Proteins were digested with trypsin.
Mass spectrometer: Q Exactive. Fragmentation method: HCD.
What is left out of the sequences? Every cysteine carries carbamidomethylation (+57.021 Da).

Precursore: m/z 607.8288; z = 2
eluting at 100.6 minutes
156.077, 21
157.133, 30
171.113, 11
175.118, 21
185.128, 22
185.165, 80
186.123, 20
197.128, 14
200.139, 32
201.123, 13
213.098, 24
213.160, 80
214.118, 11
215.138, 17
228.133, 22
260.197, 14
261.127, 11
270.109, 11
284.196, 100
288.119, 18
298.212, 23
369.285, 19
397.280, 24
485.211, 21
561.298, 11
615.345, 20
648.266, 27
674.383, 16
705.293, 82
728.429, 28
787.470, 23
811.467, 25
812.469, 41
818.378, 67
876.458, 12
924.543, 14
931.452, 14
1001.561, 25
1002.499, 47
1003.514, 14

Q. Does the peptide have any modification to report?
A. Modifications to report: none.

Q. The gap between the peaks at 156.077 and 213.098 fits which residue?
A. The gap amounts to 57.021; the matching residue is glycine (G) at residue mass 57.021.

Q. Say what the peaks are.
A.
* 156.08 = y1 +H
* 213.10 = y2 +G
* 485.21 = y5 +GSQ
* 648.27 = y6 +Y
* 705.29 = y7 +G
* 818.38 = y8 +L
* 1002.50 = y10 +AI
* 213.16 = b2 +VI
* 284.20 = b3 +A
* 397.28 = b4 +I
* 787.47 = b8
* 185.17 = a2
* 369.29 = a4
* 157.13 = int(IA-CO)
* 171.11 = int(LG)
* 185.13 = int(IA)
* 298.21 = int(IAI)

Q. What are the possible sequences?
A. VIAILGYGSQGH
Confidence in the match: 0.99

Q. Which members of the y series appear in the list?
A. y1, y2, y5, y6, y7, y8 and y10.